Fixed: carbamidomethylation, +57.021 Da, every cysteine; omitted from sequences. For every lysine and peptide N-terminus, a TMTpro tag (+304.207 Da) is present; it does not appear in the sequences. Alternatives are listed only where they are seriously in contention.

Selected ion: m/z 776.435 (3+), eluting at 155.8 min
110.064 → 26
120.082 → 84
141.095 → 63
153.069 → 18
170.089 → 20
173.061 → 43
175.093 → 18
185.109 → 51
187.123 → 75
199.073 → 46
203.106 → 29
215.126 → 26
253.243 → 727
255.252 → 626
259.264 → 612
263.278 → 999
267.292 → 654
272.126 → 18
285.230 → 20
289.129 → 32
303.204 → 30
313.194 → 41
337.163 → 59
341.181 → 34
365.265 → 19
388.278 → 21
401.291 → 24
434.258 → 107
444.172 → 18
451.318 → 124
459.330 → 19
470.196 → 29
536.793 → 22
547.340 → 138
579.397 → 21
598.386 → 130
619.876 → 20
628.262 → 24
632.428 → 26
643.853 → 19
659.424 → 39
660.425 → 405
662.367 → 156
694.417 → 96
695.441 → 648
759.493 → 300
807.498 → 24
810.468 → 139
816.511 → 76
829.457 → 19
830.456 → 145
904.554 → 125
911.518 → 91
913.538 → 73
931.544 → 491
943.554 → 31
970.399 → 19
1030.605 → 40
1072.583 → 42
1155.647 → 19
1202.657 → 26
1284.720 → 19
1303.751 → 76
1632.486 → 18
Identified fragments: 120.082 (imm. F) | 272.126 (internal-VGD) | 434.258 (b1) | 451.318 (y1) | 547.340 (b2) | 598.386 (y2) | 632.428 (a3) | 660.425 (b3) | 695.441 (y3) | 759.493 (b4) | 810.468 (y4) | 816.511 (b5) | 911.518 (y5) | 913.538 (b6-H2O) | 931.544 (b6) | 1030.605 (b7) | 1202.657 (b9)
Leading candidate: EILVGDVGDTITDPFK - 99%
Monoisotopic mass: 2326.2917 Da; Share of listed intensity explained: 35%; Backbone bonds with an ion: 13 of 15; Observed mass: 2326.283 Da

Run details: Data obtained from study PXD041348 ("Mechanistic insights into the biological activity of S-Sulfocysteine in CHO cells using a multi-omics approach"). The biological material was derived from Cricetulus griseus. Recorded for this sample: run type: fraction series; strain: CHO-K1 GS; material: cells; extract: tryptic peptides, high pH reversed-phase fraction; fraction: fraction 2. Digest: trypsin. Instrument | timsTOF Pro.